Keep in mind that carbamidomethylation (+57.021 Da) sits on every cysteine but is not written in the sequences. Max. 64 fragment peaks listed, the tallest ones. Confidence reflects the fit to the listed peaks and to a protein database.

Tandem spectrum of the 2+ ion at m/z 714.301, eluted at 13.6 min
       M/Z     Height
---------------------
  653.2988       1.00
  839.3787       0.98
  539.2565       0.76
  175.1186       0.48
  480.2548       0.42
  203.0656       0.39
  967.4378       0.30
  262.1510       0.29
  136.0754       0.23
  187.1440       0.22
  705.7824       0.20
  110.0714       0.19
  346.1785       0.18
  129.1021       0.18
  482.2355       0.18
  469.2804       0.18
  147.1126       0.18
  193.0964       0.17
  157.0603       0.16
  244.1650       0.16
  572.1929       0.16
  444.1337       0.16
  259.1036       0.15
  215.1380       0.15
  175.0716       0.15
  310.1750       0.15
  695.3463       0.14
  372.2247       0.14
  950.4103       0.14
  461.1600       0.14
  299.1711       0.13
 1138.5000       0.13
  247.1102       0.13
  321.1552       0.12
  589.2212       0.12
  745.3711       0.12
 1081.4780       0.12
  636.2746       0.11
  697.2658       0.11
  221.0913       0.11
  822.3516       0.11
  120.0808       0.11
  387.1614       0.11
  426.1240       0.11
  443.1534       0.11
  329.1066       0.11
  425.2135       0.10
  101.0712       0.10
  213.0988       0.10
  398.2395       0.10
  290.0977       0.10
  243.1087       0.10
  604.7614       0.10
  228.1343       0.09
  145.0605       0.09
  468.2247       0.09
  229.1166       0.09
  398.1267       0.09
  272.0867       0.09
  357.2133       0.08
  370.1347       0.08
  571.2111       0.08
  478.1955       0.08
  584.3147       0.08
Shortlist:
1) SDSGNQWNGGYSR	firm, 99%
Modified residues: none | Molecular formula: C58H82N20O23 | Matched intensity: 65% | Precursor neutral mass: 1426.587 Da
Explained peaks: {"101.0712": "imm. Q", "136.0754": "imm. Y", "145.0605": "internal-SG", "175.0716": "a2", "175.1186": "y1", "193.0964": "internal-GY-28", "203.0656": "b2", "221.0913": "internal-GY", "243.1087": "internal-NQ", "259.1036": "internal-SGN", "262.1510": "y2", "272.0867": "b3-18", "290.0977": "b3", "329.1066": "b4-18", "387.1614": "internal-SGNQ", "425.2135": "y3", "443.1534": "b5-18", "444.1337": "b5-17", "461.1600": "b5", "482.2355": "y4", "539.2565": "y5", "571.2111": "b6-18", "572.1929": "b6-17", "589.2212": "b6", "604.7614": "y11-17^2", "636.2746": "y6-17", "653.2988": "y6", "705.7824": "precursor-17^2", "822.3516": "y7-17", "839.3787": "y7", "950.4103": "y8-17", "967.4378": "y8", "1081.4780": "y9", "1138.5000": "y10"}

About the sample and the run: The biological source of the sample is Arabidopsis thaliana. Conditions of this sample: material: anthers; time: flower stage 12-15; genotype: QQS overexpression (35S:QQS-Flag); extract: anti-FLAG immunoprecipitation. Enzyme used for proteolysis: trypsin. Peptides were fragmented with HCD and the spectra were recorded on LTQ.